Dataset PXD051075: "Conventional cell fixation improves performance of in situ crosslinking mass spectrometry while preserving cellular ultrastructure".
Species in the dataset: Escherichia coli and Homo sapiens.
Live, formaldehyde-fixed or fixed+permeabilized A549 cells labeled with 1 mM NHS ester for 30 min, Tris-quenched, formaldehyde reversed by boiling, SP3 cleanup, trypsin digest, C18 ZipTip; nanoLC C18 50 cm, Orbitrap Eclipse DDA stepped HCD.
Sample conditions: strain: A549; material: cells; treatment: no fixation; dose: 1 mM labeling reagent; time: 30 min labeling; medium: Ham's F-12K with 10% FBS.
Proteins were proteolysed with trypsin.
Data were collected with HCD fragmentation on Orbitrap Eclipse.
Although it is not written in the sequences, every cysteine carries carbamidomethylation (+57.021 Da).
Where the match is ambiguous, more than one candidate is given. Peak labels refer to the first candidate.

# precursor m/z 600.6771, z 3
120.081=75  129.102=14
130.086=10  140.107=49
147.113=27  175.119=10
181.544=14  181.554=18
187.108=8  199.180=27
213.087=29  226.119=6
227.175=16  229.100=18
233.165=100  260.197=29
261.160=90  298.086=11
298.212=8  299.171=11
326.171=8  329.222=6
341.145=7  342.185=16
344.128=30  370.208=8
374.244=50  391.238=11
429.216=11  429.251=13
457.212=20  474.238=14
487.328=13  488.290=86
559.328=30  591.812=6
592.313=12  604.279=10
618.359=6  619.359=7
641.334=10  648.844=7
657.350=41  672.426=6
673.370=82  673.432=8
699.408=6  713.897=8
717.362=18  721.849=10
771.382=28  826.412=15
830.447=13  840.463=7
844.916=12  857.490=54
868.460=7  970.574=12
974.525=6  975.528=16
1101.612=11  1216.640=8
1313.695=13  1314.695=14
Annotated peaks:
mz,ion
147.113,y1+
260.197,y2+
391.238,y3+
488.290,y4+
559.328,y5+
673.370,y6+
857.490,y7+
429.251,y7++
970.574,y8+
1101.612,y9+
1216.640,y10+
1313.695,y11+
657.350,y11++
713.897,y12++
261.160,b2+
374.244,b3+
487.328,b4+
699.408,b6+
830.447,b7+
129.102,y1-H2O+
130.086,y1-NH3+
840.463,y7-NH3+
648.844,y11-NH3++
233.165,a2+
199.180,internal-LI-CO
213.087,internal-PD
227.175,internal-LI
229.100,internal-PM
298.212,internal-LK[Propionyl]
299.171,internal-K[Propionyl]N
326.171,internal-LPD
342.185,internal-PML
344.128,internal-PDM
370.208,internal-K[Propionyl]NA
457.212,internal-LPDM
641.334,internal-PDMLK[Propionyl]
120.081,F immonium
1314.695,y11+ isotope
ID: FLILPDMLK[Propionyl]NAPMLK
Certainty: very likely, 90%
Calculated monoisotopic mass: 1799.0089 Da; Precursor error: +0.3 ppm; Intensity explained: 76%; Bond coverage: 13 of 14; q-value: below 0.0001; Precursor neutral mass: 1799.009 Da